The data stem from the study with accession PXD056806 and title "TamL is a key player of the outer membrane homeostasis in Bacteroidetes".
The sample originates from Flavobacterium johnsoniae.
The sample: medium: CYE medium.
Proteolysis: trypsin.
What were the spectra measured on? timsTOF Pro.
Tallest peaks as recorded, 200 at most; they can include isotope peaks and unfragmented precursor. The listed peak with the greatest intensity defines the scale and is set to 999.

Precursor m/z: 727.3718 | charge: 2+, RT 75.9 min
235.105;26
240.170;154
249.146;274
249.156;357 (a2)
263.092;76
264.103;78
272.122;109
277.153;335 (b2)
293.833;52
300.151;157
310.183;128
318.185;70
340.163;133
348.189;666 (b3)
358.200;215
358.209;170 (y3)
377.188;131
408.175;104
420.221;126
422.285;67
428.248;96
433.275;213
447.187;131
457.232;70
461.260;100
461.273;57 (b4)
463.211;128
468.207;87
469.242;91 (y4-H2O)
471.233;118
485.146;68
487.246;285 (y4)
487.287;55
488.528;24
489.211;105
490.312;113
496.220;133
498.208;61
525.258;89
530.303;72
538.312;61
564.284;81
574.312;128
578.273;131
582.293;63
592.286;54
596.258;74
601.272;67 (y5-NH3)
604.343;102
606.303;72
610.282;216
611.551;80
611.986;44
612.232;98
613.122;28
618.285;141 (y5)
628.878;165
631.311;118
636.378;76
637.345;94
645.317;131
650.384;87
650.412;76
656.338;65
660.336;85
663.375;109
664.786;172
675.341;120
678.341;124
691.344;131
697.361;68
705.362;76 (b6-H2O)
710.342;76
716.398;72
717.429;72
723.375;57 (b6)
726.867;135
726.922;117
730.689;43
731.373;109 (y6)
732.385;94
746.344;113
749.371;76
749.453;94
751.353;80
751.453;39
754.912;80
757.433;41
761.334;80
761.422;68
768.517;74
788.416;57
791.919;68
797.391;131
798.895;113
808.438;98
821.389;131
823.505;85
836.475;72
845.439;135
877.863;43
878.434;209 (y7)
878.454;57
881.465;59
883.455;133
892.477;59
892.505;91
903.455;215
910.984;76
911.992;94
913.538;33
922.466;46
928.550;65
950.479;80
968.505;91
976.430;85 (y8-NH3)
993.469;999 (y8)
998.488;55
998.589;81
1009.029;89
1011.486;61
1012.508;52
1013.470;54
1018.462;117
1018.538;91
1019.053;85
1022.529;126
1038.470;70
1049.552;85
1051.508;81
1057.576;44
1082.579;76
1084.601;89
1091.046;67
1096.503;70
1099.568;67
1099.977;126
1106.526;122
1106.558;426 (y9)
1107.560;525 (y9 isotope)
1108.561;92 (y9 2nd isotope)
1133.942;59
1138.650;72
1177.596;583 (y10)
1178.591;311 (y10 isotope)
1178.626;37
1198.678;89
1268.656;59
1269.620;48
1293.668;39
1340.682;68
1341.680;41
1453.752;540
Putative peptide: IYAIDFIMEPNK
ID confidence: almost certain
Modifications: none | Chemical formula: C68H104N14O19S | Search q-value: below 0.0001 | From protein: Pimeloyl-ACP methyl ester carboxylesterase (SAMN05444388_10690, A0A1M5PX51) | Location: 105-116 | Taxon: Flavobacterium johnsoniae | Precursor neutral mass: 1452.729 Da